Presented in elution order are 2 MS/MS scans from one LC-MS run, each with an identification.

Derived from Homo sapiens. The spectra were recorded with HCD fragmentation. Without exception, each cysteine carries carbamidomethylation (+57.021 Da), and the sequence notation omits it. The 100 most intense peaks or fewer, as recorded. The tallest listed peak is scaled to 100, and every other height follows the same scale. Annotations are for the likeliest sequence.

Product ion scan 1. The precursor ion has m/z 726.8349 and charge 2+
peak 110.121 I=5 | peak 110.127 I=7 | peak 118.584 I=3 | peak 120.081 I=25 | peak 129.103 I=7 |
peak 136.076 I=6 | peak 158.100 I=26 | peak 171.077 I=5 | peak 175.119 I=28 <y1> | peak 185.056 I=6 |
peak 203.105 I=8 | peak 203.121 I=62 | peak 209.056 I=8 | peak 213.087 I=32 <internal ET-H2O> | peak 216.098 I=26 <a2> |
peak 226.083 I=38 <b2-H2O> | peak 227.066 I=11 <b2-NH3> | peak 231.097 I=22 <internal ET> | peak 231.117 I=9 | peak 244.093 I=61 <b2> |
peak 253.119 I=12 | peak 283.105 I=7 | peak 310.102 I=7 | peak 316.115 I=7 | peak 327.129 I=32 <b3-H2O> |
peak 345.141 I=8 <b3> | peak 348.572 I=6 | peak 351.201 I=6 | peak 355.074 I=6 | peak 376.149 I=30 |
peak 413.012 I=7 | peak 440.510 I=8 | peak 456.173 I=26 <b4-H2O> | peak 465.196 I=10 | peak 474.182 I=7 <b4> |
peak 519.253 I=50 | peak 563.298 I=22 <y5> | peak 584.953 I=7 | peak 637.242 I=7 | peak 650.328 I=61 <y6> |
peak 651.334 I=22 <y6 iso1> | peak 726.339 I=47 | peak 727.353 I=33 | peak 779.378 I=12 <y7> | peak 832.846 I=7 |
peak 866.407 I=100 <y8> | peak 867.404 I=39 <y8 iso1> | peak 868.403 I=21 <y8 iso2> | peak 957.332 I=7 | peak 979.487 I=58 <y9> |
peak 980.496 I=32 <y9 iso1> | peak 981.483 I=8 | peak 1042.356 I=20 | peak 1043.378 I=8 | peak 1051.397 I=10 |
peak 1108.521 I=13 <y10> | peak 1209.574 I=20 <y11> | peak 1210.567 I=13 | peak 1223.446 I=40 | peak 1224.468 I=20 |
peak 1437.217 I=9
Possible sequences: {"NETEISESGMTVR": "99%"}
Molecular formula: C57H97N17O25S
Calculated monoisotopic mass: 1451.6562 Da
Cleavages seen: 8 of 12
Organism: Homo sapiens

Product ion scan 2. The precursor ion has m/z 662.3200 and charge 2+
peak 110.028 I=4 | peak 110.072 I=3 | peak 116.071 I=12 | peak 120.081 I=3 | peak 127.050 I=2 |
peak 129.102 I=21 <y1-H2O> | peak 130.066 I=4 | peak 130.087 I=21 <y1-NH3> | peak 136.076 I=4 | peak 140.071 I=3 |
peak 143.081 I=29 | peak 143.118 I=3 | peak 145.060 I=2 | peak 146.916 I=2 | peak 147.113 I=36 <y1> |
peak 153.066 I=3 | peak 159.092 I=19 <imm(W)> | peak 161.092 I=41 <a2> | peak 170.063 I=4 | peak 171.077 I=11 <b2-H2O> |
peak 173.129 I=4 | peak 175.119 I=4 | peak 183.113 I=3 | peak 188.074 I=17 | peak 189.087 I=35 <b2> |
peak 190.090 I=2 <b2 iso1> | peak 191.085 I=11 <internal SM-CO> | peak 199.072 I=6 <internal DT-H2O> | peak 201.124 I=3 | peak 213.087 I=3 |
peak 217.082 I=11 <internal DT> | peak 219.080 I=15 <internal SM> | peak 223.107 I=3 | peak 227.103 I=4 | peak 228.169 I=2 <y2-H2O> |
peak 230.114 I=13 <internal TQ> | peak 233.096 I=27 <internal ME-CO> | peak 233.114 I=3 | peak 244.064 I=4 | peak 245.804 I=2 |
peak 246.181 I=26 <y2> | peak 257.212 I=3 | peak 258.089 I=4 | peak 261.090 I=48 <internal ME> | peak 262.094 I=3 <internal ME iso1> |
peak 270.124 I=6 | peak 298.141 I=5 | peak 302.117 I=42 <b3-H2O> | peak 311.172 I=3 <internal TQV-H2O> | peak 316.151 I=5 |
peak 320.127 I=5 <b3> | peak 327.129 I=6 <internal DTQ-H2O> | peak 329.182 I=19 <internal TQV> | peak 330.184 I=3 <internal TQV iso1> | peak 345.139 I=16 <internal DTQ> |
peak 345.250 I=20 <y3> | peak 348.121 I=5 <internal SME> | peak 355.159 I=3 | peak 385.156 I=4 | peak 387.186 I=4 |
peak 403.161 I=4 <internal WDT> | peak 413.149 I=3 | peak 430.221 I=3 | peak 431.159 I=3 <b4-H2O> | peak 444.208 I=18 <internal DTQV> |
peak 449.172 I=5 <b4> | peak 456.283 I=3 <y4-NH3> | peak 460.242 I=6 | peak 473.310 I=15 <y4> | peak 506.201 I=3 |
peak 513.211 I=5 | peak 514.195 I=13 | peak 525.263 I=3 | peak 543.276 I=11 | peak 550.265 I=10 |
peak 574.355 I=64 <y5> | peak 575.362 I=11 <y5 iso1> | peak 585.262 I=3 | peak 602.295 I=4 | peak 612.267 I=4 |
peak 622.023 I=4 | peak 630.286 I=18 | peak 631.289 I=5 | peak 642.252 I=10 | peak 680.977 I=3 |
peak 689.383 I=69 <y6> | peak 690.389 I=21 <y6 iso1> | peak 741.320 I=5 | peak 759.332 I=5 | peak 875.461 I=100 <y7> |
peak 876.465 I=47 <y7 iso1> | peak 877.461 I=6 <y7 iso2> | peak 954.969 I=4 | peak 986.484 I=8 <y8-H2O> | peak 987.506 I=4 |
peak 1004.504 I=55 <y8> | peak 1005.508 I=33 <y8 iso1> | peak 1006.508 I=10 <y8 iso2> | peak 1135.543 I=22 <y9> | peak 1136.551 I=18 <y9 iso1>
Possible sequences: {"TSMEWDTQVVK": "90%"}
Molecular formula: C57H90N14O20S
Calculated monoisotopic mass: 1322.6177 Da
Cleavages seen: 9 of 10
Organism: Homo sapiens